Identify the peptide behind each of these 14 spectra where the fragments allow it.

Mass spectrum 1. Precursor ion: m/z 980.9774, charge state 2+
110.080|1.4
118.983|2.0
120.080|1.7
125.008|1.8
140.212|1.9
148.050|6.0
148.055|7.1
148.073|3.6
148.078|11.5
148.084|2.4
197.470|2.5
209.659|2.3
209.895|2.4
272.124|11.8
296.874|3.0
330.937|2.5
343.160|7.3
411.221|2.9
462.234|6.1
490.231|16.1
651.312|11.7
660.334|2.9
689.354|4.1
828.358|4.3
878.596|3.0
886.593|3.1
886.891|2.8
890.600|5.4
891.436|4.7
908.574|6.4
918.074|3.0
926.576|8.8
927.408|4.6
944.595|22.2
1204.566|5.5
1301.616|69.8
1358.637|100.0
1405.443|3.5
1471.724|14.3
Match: N[Deamidated]GVAFLGPPSEAMWALGDK
How sure: probable, 85%
Other candidates: none close
Molecular formula: C89H133N21O27S; Explained intensity: 68%
Identified fragments:
m/z 120.080: imm. F
m/z 272.124: b3
m/z 343.160: b4
m/z 462.234: a5
m/z 490.231: b5
m/z 651.312: y12^2
m/z 660.334: b7
m/z 689.354: y6
m/z 891.436: y8
m/z 1204.566: y11
m/z 1301.616: y12
m/z 1358.637: y13
m/z 1471.724: y14

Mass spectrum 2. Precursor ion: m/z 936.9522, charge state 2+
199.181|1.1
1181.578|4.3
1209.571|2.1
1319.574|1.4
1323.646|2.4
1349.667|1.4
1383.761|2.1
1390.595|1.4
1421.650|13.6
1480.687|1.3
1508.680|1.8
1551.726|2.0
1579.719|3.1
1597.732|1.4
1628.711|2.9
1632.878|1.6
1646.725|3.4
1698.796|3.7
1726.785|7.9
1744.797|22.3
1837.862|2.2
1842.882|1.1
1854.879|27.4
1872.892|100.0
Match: IIQQAGQVWFPDSAFK plus a calcium ion in place of two protons (+37.947 Da), site not determined
How sure: uncertain, 40%
Other candidates: none close
Identified fragments:
m/z 199.181: a2
m/z 1319.574: y11
m/z 1390.595: y12
m/z 1421.650: b12
m/z 1480.687: a13
m/z 1508.680: b13
m/z 1551.726: a14
m/z 1579.719: b14
m/z 1628.711: y14-H2O
m/z 1646.725: y14
m/z 1698.796: a15
m/z 1726.785: b15
m/z 1872.892: precursor

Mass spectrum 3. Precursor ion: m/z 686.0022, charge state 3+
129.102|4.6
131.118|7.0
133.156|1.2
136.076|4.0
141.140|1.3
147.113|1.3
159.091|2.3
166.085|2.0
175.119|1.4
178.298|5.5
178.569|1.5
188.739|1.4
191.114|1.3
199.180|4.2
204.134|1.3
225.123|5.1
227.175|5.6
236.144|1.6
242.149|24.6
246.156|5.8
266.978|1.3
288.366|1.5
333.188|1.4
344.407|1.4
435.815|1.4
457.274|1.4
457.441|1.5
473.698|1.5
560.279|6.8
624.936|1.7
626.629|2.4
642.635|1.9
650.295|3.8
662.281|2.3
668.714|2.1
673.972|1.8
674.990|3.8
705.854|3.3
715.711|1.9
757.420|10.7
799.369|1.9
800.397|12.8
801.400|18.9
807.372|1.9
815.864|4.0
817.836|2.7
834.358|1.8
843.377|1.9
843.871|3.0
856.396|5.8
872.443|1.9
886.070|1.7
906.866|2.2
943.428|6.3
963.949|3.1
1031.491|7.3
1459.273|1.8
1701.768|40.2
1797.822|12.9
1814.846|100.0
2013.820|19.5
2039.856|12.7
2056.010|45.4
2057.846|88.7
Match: LQIASDENYKDPTNLQGK with a sodium ion in place of a proton (+21.982 Da); the site is not settled
How sure: uncertain, 40%
Other candidates: none close
Identified fragments:
m/z 129.102: y1-H2O
m/z 136.076: imm. Y
m/z 147.113: y1
m/z 204.134: y2
m/z 225.123: b2-NH3
m/z 242.149: b2
m/z 650.295: b11^2
m/z 757.420: y7
m/z 815.864: y14^2
m/z 872.443: y8
m/z 1701.768: y15
m/z 1797.822: y16-NH3
m/z 1814.846: y16

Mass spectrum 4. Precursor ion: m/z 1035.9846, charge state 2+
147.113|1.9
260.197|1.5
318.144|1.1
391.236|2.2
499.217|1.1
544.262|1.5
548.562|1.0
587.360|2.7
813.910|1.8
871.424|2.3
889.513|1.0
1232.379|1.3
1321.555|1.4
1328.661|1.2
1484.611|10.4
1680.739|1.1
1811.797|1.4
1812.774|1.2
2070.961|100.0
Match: DVDDGLQAAEEVGYPVMIK plus a sodium ion in place of a proton (+21.982 Da), site not determined
How sure: uncertain, 40%
Other candidates: none close
Identified fragments:
m/z 147.113: y1
m/z 260.197: y2
m/z 318.144: internal GYP
m/z 391.236: y3
m/z 587.360: y5
m/z 813.910: y15^2
m/z 871.424: y16^2
m/z 1321.555: b13
m/z 1328.661: y12
m/z 1484.611: b14
m/z 1680.739: b16
m/z 1811.797: b17
m/z 2070.961: precursor

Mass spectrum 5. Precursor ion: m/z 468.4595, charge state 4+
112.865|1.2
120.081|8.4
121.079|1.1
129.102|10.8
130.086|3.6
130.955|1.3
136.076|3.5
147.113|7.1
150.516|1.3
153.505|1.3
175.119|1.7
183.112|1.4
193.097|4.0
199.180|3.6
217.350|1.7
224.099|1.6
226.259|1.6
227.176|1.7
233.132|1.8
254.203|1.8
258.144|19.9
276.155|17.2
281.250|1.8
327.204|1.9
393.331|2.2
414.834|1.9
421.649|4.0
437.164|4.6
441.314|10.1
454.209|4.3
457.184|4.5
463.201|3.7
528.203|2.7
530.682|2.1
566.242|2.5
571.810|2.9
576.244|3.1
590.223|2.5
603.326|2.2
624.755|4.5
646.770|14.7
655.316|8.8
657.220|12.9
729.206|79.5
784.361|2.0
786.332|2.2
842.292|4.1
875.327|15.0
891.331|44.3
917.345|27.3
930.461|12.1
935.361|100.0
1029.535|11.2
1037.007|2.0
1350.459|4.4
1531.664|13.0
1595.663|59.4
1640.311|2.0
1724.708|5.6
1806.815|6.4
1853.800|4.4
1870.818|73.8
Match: M[Oxidation]LDAEDIVNTARPDEK plus a calcium ion in place of two protons (+37.947 Da), site not determined
How sure: uncertain, 40%
Other candidates: none close
Identified fragments:
m/z 129.102: y1-H2O
m/z 130.086: y1-NH3
m/z 147.113: y1
m/z 233.132: a2
m/z 258.144: y2-H2O
m/z 276.155: y2
m/z 327.204: internal IVN
m/z 571.810: y10^2
m/z 729.206: b6
m/z 842.292: b7
m/z 930.461: y8
m/z 1029.535: y9
m/z 1531.664: b14-CH4SO
m/z 1595.663: b14
m/z 1724.708: b15
m/z 1870.818: precursor

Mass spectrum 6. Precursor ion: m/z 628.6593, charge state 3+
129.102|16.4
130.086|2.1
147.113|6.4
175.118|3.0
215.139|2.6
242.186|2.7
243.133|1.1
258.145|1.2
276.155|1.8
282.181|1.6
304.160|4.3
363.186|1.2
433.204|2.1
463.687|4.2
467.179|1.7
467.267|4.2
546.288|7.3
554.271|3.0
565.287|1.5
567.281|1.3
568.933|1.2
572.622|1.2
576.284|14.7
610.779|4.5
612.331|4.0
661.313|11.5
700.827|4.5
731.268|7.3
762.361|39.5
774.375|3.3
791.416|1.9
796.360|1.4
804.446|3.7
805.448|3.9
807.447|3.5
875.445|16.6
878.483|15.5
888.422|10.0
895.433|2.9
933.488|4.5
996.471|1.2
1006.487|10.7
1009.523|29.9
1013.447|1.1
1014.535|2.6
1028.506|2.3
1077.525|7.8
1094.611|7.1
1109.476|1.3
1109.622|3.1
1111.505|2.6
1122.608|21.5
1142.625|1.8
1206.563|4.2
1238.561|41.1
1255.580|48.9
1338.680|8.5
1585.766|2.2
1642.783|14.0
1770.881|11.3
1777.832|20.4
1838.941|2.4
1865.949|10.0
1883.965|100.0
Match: LKNKH[Carbamidomethyl]EAMITDLEER
How sure: probable, 85%
Other candidates: none close
Molecular formula: C79H134N24O27S; Explained intensity: 57%
Identified fragments:
m/z 175.118: y1
m/z 242.186: b2
m/z 304.160: y2
m/z 433.204: y3
m/z 546.288: y4
m/z 612.331: b10^2
m/z 661.313: y5
m/z 700.827: y11^2
m/z 762.361: y6
m/z 807.447: b6
m/z 875.445: y7
m/z 878.483: b7
m/z 1006.487: y8
m/z 1009.523: b8
m/z 1077.525: y9
m/z 1094.611: a9
m/z 1122.608: b9
m/z 1206.563: y10
m/z 1338.680: b11
m/z 1642.783: y13
m/z 1770.881: y14
m/z 1883.965: precursor

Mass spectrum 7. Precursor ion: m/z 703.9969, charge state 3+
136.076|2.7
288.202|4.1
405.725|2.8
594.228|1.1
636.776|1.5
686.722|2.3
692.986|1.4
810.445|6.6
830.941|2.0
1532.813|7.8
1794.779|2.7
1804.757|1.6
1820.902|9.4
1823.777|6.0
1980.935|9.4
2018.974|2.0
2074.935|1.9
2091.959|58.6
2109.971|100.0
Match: no peptide assigned

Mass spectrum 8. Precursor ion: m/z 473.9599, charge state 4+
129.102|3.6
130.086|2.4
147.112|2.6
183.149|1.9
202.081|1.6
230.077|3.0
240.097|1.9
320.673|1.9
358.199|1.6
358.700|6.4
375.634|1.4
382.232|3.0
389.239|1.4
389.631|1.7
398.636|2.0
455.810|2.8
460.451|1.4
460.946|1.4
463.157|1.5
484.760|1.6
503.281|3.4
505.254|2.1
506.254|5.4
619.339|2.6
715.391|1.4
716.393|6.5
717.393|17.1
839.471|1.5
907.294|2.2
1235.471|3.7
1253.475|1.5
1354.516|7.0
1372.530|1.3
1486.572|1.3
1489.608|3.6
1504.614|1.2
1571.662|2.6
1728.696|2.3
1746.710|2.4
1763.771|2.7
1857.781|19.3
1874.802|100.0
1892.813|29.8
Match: EQLEEEEEAKHNLEK and a calcium ion in place of two protons (+37.947 Da), position not fixed by the fragments
How sure: uncertain, 40%
Other candidates: none close
Identified fragments:
m/z 129.102: y1-H2O
m/z 130.086: y1-NH3
m/z 147.112: y1
m/z 240.097: b2-H2O
m/z 320.673: y5^2
m/z 389.239: y3
m/z 484.760: y8^2
m/z 503.281: y4
m/z 839.471: y7
m/z 907.294: b7-H2O
m/z 1235.471: b10-H2O
m/z 1253.475: b10
m/z 1372.530: b11-H2O
m/z 1486.572: b12-H2O
m/z 1728.696: b14-H2O
m/z 1746.710: b14
m/z 1763.771: y14
m/z 1892.813: precursor

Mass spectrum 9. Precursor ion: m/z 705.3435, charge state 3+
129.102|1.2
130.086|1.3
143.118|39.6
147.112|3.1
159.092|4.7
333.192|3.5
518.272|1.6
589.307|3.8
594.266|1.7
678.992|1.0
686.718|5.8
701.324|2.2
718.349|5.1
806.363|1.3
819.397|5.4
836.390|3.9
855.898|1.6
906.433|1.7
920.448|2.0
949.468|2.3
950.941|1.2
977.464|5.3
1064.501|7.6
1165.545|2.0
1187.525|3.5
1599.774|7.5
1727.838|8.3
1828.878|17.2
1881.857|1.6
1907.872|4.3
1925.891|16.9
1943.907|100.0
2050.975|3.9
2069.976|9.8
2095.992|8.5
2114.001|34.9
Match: TPSPSFGGFVSTLSEAS[Formyl]MRK
How sure: outside chance, 20%
Other candidates: TPSPSFGGFVSTLS[Formyl]EASMRK, outside chance, 20%
The doubt is over which residue is modified.
Identified fragments, assuming the first:
m/z 129.102: y1-H2O
m/z 130.086: y1-NH3
m/z 147.112: y1
m/z 836.390: y7
m/z 906.433: y17-NH3^2
m/z 949.468: y8
m/z 977.464: b10
m/z 1064.501: b11
m/z 1165.545: b12
m/z 1828.878: y17
m/z 2114.001: precursor

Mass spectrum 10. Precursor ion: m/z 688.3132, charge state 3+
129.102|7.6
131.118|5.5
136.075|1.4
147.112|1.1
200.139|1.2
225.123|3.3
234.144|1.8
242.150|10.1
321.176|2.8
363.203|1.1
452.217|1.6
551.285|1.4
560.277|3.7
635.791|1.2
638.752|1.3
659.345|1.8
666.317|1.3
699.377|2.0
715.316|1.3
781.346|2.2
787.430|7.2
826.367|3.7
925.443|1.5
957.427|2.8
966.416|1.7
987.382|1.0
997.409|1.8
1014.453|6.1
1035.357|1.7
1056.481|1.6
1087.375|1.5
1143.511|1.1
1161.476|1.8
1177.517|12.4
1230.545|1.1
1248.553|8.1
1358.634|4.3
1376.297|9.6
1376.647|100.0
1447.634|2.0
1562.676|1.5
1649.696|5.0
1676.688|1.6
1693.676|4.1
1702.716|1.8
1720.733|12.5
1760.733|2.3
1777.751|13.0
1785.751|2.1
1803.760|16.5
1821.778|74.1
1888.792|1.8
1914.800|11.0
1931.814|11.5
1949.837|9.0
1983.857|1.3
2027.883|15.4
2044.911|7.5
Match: LQTASDESYKDPTNIQSK with a calcium ion in place of two protons (+37.947 Da) (unlocalised)
How sure: probable, 90%
Other candidates: none close
Identified fragments:
m/z 129.102: y1-H2O
m/z 136.075: imm. Y
m/z 147.112: y1
m/z 225.123: b2-NH3
m/z 234.144: y2
m/z 242.150: b2
m/z 638.752: b11^2
m/z 715.316: y12-H2O^2
m/z 787.430: y7
m/z 966.416: y17-H2O^2
m/z 1447.634: y12
m/z 1649.696: y14
m/z 1702.716: y15-H2O
m/z 1720.733: y15
m/z 1803.760: y16-H2O
m/z 1821.778: y16
m/z 1931.814: y17-H2O
m/z 1949.837: y17

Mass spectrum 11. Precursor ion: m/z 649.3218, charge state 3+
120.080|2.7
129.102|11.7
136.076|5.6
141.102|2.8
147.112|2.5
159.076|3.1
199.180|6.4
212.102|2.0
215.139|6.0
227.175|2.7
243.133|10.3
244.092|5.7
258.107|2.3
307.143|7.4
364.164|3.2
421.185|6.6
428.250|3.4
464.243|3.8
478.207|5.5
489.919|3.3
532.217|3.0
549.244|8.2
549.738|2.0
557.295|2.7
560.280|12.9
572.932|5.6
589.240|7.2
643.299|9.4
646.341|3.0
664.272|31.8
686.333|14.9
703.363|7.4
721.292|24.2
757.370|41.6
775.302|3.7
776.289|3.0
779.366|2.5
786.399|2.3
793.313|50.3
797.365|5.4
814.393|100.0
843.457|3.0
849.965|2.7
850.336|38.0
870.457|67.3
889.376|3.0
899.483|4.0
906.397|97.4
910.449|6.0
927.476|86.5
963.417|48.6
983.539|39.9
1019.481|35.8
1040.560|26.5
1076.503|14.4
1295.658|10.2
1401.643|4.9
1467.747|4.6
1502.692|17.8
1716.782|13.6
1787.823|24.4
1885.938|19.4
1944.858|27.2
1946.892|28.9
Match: KLE[Carbamidomethyl]EEQIILEDQNC[Carbamidomethyl]K
How sure: outside chance, 30%
Other candidates: [Carbamidomethyl]-KLEEEQIILEDQNC[Carbamidomethyl]K, outside chance, 20%; K[Carbamidomethyl]LEEEQIILEDQNC[Carbamidomethyl]K, outside chance, 15%
The doubt is over which residue is modified.
Identified fragments, assuming the first:
m/z 129.102: y1-H2O
m/z 147.112: y1
m/z 199.180: internal II-CO
m/z 215.139: internal LE-CO
m/z 227.175: internal II
m/z 243.133: internal LE
m/z 244.092: internal DQ
m/z 258.107: internal EQ
m/z 307.143: y2
m/z 421.185: y3
m/z 428.250: b3
m/z 464.243: b7^2
m/z 532.217: y4-NH3
m/z 549.244: y4
m/z 557.295: b4
m/z 664.272: y5
m/z 686.333: b5
m/z 775.302: y6-H2O
m/z 776.289: y6-NH3
m/z 786.399: a6
m/z 793.313: y6
m/z 797.365: b6-NH3
m/z 814.393: b6
m/z 889.376: y7-NH3
m/z 899.483: a7
m/z 906.397: y7
m/z 910.449: b7-NH3
m/z 927.476: b7
m/z 1019.481: y8
m/z 1040.560: b8

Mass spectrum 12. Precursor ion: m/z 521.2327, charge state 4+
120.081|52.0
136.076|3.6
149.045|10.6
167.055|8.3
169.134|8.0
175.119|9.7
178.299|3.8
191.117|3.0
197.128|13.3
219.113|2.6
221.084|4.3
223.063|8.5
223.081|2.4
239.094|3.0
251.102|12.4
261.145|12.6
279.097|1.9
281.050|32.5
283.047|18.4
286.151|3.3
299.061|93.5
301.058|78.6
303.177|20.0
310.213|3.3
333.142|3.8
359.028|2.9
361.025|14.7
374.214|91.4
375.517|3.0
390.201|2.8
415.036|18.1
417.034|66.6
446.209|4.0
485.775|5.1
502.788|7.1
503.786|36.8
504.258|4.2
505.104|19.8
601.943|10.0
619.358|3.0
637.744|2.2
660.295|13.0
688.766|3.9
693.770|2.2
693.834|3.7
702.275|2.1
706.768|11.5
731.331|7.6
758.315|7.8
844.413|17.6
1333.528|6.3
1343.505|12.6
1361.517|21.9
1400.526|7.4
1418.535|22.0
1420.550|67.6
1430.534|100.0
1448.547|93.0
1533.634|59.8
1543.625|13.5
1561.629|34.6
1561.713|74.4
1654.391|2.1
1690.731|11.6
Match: DYLSSATDNPTASSLFAQR plus a calcium ion in place of two protons (+37.947 Da), site not determined
How sure: uncertain, 40%
Other candidates: none close
Identified fragments:
m/z 120.081: imm. F
m/z 136.076: imm. Y
m/z 175.119: y1
m/z 251.102: a2
m/z 261.145: y4^2
m/z 279.097: b2
m/z 286.151: y2-NH3
m/z 303.177: y2
m/z 374.214: y3
m/z 504.258: y4-NH3
m/z 1333.528: a13
m/z 1343.505: b13-H2O
m/z 1361.517: b13
m/z 1420.550: a14
m/z 1430.534: b14-H2O
m/z 1448.547: b14
m/z 1533.634: a15
m/z 1543.625: b15-H2O
m/z 1561.629: b15
m/z 1690.731: y16

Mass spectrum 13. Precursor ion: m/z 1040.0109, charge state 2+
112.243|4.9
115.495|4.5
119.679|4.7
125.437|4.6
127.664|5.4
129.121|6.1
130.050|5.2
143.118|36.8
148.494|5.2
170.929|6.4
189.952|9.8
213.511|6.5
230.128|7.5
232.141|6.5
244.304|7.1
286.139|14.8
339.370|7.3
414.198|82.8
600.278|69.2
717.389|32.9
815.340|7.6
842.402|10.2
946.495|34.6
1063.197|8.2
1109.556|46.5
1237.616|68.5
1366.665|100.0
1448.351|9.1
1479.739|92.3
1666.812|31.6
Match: [Carbamidomethyl]-IDQWLEQYTQAIETAGR
How sure: favoured, 70%
Other candidates: none close
Identified fragments:
m/z 143.118: a1
m/z 232.141: y2
m/z 286.139: b2
m/z 414.198: b3
m/z 600.278: b4
m/z 717.389: y7
m/z 842.402: b6
m/z 946.495: y9
m/z 1109.556: y10
m/z 1237.616: y11
m/z 1366.665: y12
m/z 1479.739: y13

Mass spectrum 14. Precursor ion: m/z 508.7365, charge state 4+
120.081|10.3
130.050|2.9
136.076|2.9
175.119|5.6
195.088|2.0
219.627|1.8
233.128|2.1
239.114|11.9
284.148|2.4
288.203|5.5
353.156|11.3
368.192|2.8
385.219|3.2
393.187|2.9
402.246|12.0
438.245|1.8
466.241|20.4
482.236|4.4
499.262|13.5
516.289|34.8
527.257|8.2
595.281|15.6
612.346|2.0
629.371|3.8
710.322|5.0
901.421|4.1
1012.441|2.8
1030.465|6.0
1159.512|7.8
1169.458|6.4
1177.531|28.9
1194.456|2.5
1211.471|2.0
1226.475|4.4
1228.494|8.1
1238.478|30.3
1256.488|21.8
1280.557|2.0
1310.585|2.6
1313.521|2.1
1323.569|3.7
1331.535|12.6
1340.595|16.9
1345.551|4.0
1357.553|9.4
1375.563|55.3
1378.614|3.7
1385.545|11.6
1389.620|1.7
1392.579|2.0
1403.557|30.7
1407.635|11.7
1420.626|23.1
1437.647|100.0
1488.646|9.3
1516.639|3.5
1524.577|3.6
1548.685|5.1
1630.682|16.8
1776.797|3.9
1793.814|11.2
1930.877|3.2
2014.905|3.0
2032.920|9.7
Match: THNLEPYFESFINNLR plus a calcium ion in place of two protons (+37.947 Da), site not determined
How sure: probable, 90%
Other candidates: none close
Identified fragments:
m/z 120.081: imm. F
m/z 136.076: imm. Y
m/z 175.119: y1
m/z 239.114: b2
m/z 288.203: y2
m/z 353.156: b3
m/z 385.219: y3-NH3
m/z 402.246: y3
m/z 438.245: a4
m/z 466.241: b4
m/z 499.262: y4-NH3
m/z 516.289: y4
m/z 595.281: b5
m/z 612.346: y5-NH3
m/z 629.371: y5
m/z 710.322: y11-H2O^2
m/z 1030.465: y8
m/z 1159.512: y9-H2O
m/z 1169.458: b9
m/z 1177.531: y9
m/z 1228.494: a10
m/z 1238.478: b10-H2O
m/z 1256.488: b10
m/z 1323.569: y10-NH3
m/z 1340.595: y10
m/z 1375.563: a11
m/z 1385.545: b11-H2O
m/z 1403.557: b11
m/z 1420.626: y11-NH3
m/z 1437.647: y11
m/z 1488.646: a12
m/z 1516.639: b12
m/z 1548.685: y12-H2O
m/z 1630.682: b13
m/z 1776.797: y14-NH3
m/z 1793.814: y14
m/z 1930.877: y15

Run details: The sample material stems from Homo sapiens. Proteolysis: trypsin. The measurements were made on Orbitrap Fusion Lumos. Peaks come from MaxQuant's processed lists, in which most multiply charged fragments are given as 1+.